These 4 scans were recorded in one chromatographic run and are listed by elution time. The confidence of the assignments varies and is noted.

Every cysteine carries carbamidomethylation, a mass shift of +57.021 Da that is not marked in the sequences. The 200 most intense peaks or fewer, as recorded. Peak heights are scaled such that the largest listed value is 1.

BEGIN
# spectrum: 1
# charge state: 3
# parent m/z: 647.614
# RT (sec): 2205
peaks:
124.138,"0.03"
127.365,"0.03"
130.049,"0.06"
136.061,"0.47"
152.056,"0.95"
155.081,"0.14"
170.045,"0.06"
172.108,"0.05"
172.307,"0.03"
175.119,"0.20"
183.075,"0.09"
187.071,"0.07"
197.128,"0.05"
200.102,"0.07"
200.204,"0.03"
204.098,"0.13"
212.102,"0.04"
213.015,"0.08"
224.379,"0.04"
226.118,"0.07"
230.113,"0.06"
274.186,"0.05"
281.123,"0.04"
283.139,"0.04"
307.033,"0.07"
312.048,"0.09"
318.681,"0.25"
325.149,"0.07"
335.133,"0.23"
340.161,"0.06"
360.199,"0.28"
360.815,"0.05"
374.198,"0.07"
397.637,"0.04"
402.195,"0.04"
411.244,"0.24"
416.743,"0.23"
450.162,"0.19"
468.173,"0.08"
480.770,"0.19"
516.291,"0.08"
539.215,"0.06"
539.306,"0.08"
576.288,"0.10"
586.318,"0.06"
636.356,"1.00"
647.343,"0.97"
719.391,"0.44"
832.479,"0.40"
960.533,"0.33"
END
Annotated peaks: 172.108 (a2), 175.119 (y1), 183.075 (b2-NH3), 187.071 (int. DA), 200.102 (b2), 212.102 (int. AGT-H2O), 226.118 (int. PQ), 230.113 (int. AGT), 274.186 (y2), 318.681 (y5²⁺), 360.199 (y6-H3PO4²⁺), 411.244 (y3), 416.743 (y7-H3PO4²⁺), 480.770 (y9-H3PO4²⁺), 516.291 (y10-H3PO4²⁺), 539.306 (y4), 636.356 (y5), 719.391 (y6-H3PO4), 832.479 (y7-H3PO4), 960.533 (y9-H3PO4)
Sequence: QAS(ph)TDAGTAGALT(ph)PQHVR
Match probability: 55%
Not ruled out: QAST(ph)DAGTAGALT(ph)PQHVR (35%); QASTDAGT(ph)AGALT(ph)PQHVR (5%)
Same sequence; the site is what is uncertain.

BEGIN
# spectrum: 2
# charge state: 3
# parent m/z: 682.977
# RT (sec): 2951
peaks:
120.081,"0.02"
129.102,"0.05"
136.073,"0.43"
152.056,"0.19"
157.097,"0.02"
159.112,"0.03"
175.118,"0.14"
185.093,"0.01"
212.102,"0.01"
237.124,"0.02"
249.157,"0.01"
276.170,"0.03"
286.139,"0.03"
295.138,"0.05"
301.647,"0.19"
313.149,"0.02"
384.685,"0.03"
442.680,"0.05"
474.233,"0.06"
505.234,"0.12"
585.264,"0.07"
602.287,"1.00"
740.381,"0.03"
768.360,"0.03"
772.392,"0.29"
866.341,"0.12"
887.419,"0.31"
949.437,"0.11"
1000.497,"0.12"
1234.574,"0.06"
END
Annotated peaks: 120.081 (imm F), 136.073 (imm Y), 157.097 (int. PS-CO), 175.118 (y1), 185.093 (int. PS), 212.102 (int. PN), 276.170 (b2), 286.139 (int. IDG), 295.138 (int. PNT-H2O), 301.647 (y5²⁺), 313.149 (int. PNT), 442.680 (b7²⁺), 474.233 (b4-H3PO4), 505.234 (y4), 585.264 (y5-NH3), 602.287 (y5), 772.392 (y7), 866.341 (b7-H2O), 887.419 (y8), 949.437 (b8-H3PO4), 1000.497 (y9), 1234.574 (b11-H3PO4)
Sequence: KFS(ph)EPNTYIDGLPSQDR
Match probability: 95%
Not ruled out: -
Molecular formula: C86H132N23O33P

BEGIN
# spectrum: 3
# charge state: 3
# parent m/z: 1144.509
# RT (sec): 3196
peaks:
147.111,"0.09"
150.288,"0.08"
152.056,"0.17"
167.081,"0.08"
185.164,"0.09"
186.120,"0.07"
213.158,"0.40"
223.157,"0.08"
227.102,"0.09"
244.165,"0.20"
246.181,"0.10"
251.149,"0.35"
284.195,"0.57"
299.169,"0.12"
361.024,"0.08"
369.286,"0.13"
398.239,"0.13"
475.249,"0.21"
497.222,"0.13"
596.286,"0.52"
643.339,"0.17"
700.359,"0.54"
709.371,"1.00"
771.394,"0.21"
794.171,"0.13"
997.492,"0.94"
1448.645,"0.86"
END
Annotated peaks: 147.111 (y1), 185.164 (int. VL-CO), 213.158 (int. VL), 223.157 (a2), 227.102 (int. PE), 244.165 (y2), 251.149 (b2), 497.222 (b4), 596.286 (b5), 643.339 (y6), 700.359 (y7), 709.371 (b6), 771.394 (y8), 997.492 (y10)
Sequence: HLDMVLPEVASSCGPSTSPSNTS(ph)PEAGPSSQPK
Match probability: 45%
Not ruled out: HLDMVLPEVASSCGPSTS(ph)PSNTSPEAGPSSQPK (15%); HLDMVLPEVAS(ph)SCGPSTSPSNTSPEAGPSSQPK (5%); HLDMVLPEVASSCGPSTSPSNT(ph)SPEAGPSSQPK (5%)
Same sequence; the site is what is uncertain.

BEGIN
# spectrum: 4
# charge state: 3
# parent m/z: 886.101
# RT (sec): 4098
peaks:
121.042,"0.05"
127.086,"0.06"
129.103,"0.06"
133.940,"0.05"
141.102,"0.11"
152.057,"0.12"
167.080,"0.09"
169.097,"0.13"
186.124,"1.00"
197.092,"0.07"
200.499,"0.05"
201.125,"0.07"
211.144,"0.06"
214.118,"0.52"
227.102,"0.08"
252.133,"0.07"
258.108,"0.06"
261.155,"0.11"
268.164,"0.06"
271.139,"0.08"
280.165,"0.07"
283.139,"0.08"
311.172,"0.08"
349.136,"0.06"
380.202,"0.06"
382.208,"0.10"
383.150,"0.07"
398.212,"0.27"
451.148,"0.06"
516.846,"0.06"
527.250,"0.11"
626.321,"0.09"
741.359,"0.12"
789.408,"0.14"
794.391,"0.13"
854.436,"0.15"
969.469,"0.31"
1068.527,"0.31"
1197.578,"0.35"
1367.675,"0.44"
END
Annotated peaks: 129.103 (y1-H2O), 186.124 (a2), 197.092 (b2-NH3), 211.144 (int. PL), 214.118 (b2), 261.155 (y3), 268.164 (int. PLG), 271.139 (b3), 380.202 (y4-H2O), 383.150 (b4-NH3), 398.212 (y4), 527.250 (y5), 626.321 (y6), 741.359 (y7), 789.408 (y15²⁺), 854.436 (y8), 969.469 (y9), 1068.527 (y10), 1197.578 (y11), 1367.675 (y13)
Sequence: NVGESVAAALS(ph)PLGIEVDIDVEHGGK
Match probability: 85%
Not ruled out: NVGES(ph)VAAALSPLGIEVDIDVEHGGK (15%)
Same sequence; the site is what is uncertain.
Molecular formula: C111H183N30O43P

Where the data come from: The material is from Homo sapiens. Experimental condition: material: cancer cell line. Proteins were proteolysed with trypsin. These spectra were measured on Q Exactive Plus.